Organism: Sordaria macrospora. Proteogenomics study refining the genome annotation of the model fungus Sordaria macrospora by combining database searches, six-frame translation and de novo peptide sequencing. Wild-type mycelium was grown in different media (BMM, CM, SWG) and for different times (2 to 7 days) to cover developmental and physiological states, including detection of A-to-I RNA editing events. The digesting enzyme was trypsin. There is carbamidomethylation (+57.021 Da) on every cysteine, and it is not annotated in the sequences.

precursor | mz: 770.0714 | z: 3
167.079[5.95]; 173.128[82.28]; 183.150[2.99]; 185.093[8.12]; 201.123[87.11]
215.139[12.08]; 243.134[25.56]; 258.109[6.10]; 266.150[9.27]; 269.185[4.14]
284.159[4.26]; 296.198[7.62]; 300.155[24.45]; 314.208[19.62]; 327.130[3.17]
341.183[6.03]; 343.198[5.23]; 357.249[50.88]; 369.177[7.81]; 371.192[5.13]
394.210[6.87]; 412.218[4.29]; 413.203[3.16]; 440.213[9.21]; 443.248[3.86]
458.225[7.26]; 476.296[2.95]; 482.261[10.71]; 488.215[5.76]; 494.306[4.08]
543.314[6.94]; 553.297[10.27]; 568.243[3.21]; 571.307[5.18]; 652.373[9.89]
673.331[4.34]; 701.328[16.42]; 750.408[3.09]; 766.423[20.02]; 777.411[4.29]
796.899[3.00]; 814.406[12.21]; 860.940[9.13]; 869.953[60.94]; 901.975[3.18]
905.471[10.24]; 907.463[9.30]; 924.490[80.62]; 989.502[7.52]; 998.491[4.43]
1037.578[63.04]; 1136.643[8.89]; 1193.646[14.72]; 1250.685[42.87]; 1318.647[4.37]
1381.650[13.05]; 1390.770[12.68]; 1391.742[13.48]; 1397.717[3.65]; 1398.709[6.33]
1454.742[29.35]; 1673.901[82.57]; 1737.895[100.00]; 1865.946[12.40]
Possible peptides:
1. SLLEGAPSVGM[Oxidation]GGVISANGTHPLK, 0.99
PTMs: oxidation on M11
Chemical formula: C99H166N28O33S
Intensity explained: 80%
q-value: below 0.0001
Species: Sordaria macrospora
Labelled peaks: 357.249 [y3]; 494.306 [y4]; 652.373 [y6]; 766.423 [y7]; 924.490 [y9]; 1037.578 [y10]; 1136.643 [y11]; 1193.646 [y12]; 1250.685 [y13]; 1397.717 [y14]; 1454.742 [y15]; 777.411 [y16^2]; 1737.895 [y18]; 1865.946 [y20]; 201.123 [b2]; 314.208 [b3]; 443.248 [b4]; 571.307 [b6]; 476.296 [y4-18]; 907.463 [y9-17]; 1673.901 [y18-64]; 860.940 [y18-17^2]; 989.502 [y21-17^2]; 296.198 [b3-18]; 482.261 [b5-18]; 553.297 [b6-18]; 173.128 [a2]; 543.314 [a6]; 185.093 [internal-PS]; 215.139 [internal-LE-28]; 243.134 [internal-LE]; 258.109 [internal-EGA]; 266.150 [internal-PSV-18]; 284.159 [internal-PSV]; 300.155 [internal-LEG]; 341.183 [internal-PSVG]; 371.192 [internal-LEGA]; 488.215 [internal-PSVGM[Oxidation]]